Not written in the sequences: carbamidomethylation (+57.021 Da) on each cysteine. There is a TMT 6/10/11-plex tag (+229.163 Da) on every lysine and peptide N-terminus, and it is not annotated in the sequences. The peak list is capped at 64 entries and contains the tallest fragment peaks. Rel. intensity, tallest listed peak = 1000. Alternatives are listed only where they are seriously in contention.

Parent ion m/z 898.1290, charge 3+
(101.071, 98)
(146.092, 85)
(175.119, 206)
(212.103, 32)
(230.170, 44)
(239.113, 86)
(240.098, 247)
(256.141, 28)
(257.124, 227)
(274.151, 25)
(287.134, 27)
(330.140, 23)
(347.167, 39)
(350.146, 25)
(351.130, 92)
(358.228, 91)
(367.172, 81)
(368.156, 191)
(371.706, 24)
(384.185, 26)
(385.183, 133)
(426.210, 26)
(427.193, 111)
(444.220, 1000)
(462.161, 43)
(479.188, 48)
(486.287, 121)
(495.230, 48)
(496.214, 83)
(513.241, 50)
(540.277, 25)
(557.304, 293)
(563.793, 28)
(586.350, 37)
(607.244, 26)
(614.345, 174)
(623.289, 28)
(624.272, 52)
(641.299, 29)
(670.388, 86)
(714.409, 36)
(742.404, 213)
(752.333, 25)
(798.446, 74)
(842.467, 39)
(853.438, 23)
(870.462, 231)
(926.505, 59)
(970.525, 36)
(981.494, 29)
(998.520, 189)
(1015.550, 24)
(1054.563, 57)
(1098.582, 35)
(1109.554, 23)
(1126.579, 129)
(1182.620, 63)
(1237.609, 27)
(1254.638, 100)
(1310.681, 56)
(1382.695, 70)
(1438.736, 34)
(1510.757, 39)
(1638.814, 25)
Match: QQQQQQQQQQQQQQILPGDR
Est. probability: 99%
Modifications: only the fixed ones; Molecular formula: C107[13C]4H183N38[15N]O39; Precursor mass error: +0.4 ppm; Matched intensity: 76%; Species: Rattus norvegicus; Order not shown by the fragments: G18-D19
Annotation:
(101.071, 98) (imm Q)
(146.092, 85) (n/a)
(175.119, 206) (y1)
(212.103, 32) (n/a)
(230.170, 44) (cleaved tag)
(239.113, 86) (n/a)
(240.098, 247) (n/a)
(256.141, 28) (n/a)
(257.124, 227) (int QQ)
(274.151, 25) (n/a)
(287.134, 27) (n/a)
(330.140, 23) (y3-NH3)
(347.167, 39) (y3)
(350.146, 25) (n/a)
(351.130, 92) (n/a)
(358.228, 91) (b1)
(367.172, 81) (n/a)
(368.156, 191) (n/a)
(371.706, 24) (n/a)
(384.185, 26) (n/a)
(385.183, 133) (int QQQ)
(426.210, 26) (y4-H2O)
(427.193, 111) (y4-NH3)
(444.220, 1000) (y4)
(462.161, 43) (n/a)
(479.188, 48) (n/a)
(486.287, 121) (b2)
(495.230, 48) (n/a)
(496.214, 83) (n/a)
(513.241, 50) (int QQQQ)
(540.277, 25) (y5-NH3)
(557.304, 293) (y5)
(563.793, 28) (n/a)
(586.350, 37) (a3)
(607.244, 26) (n/a)
(614.345, 174) (b3)
(623.289, 28) (n/a)
(624.272, 52) (n/a)
(641.299, 29) (n/a)
(670.388, 86) (y6)
(714.409, 36) (a4)
(742.404, 213) (b4)
(752.333, 25) (n/a)
(798.446, 74) (y7)
(842.467, 39) (a5)
(853.438, 23) (b5-NH3)
(870.462, 231) (b5)
(926.505, 59) (y8)
(970.525, 36) (a6)
(981.494, 29) (b6-NH3)
(998.520, 189) (b6)
(1015.550, 24) (n/a)
(1054.563, 57) (y9)
(1098.582, 35) (a7)
(1109.554, 23) (b7-NH3)
(1126.579, 129) (b7)
(1182.620, 63) (y10)
(1237.609, 27) (b8-NH3)
(1254.638, 100) (b8)
(1310.681, 56) (y11)
(1382.695, 70) (b9)
(1438.736, 34) (y12)
(1510.757, 39) (b10)
(1638.814, 25) (b11)

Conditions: The analysed material came from Rattus norvegicus. Recorded for this sample: strain: INS-1E; material: cell lysate; medium: Krebs-Ringer bicarbonate HEPES buffer; extract: TiO2 phosphopeptide-enriched; multiplexed conditions: high glucose 16.7 mM and low glucose 2.5 mM at 5, 30 and 60 min. The digestion used trypsin. Source instrument: LTQ Orbitrap Elite.